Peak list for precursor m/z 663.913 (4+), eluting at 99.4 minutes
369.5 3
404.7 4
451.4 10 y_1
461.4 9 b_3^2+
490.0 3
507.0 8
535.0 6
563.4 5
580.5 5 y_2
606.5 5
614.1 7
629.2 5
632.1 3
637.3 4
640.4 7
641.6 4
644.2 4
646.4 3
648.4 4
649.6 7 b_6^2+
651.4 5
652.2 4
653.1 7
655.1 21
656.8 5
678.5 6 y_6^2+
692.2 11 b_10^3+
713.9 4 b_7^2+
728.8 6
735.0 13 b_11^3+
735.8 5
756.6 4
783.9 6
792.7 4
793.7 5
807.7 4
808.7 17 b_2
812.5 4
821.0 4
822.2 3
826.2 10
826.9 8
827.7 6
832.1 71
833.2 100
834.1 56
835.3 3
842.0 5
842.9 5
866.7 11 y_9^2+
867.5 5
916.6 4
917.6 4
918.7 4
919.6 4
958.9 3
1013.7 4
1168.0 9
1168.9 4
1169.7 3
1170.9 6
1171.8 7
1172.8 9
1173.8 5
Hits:
#1 (tmtpro)-K(tmtpro)AIFTQETIK(tmtpro)EK(tmtpro) [secure]
Calculated mass: 2651.6368 Da; Share of listed intensity explained: 16%; Bond coverage: 6 of 11; Protein match: TATA element modulatory factor (TMF1, P82094); Position in protein: 908-919; Measured neutral mass: 2651.623 Da; Order not fixed by the main ion series: K1-A2, F4-Q6, T8-K10

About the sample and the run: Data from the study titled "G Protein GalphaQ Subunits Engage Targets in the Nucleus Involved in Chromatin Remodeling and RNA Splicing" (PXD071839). Biological source: Homo sapiens. Peptides were generated by digestion with trypsin. Instrument and fragmentation method: Orbitrap Fusion, CID. Low-resolution MS/MS; allow 0.5 m/z on fragment masses.